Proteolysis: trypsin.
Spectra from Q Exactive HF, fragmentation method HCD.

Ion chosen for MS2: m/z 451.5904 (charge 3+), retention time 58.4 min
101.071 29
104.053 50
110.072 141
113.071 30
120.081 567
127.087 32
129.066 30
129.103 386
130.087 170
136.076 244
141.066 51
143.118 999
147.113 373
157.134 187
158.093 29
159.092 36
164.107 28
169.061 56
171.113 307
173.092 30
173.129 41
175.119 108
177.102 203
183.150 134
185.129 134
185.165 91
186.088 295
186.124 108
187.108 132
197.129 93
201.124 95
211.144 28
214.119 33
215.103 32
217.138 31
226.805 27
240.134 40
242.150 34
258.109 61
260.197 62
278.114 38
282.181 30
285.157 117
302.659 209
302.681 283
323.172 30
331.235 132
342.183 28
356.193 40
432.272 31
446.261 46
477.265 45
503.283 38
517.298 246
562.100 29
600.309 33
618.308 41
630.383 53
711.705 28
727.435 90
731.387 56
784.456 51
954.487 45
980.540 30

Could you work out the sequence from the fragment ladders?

At charge 3+, a precursor m/z of 451.5904 gives a neutral mass of 1351.749 Da.

y-ion series, C-terminus onward, starting at 19.018 (water plus a proton):
y1 147.113: +128.095 = K
y2 260.197: +113.084 = L/I
y3 331.235: +71.038 = A
y4 446.261: +115.026 = D
y5 517.298: +71.037 = A
y6 630.383: +113.085 = L/I
y7 727.435: +97.052 = P
y8 784.456: +57.021 = G
From the last y ion up to MH+: 568.30 = residues not identified by this step

Take a proton (1.007) as the start and read the b series from the N-terminus:
b2 171.113: +170.106 = a gap, perhaps A + V, or G + L/I
b3 242.150: +71.037 = A
b4 356.193: +114.043 = N

Between the cleavages of b 356.193 and y 784.456, by the precursor mass: 213.11 = a gap, perhaps G + R, or N + V

These steps get as far as <170.106>AN<213.11>GPLADALK, leaving the gaps open. I and L are not distinguished.

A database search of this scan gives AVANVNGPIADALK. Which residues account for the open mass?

170.106 Da is AV, whose residues add up to 170.106.
213.11 Da is VN, whose residues add up to 213.111.
Its calculated mass is 1351.746 Da, and the precursor gives 1351.749.

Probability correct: 99%
Assignments:
y1-H2O 129.103
y1-NH3 130.087
a2 143.118
y1 147.113
b2 171.113
b3 242.150
internal ADA 258.109
y2 260.197
internal PIA 282.181
internal VAN 285.157
y3 331.235
b4 356.193
y4 446.261
y5 517.298
y6 630.383
y7 727.435
y8 784.456
y10-NH3 980.540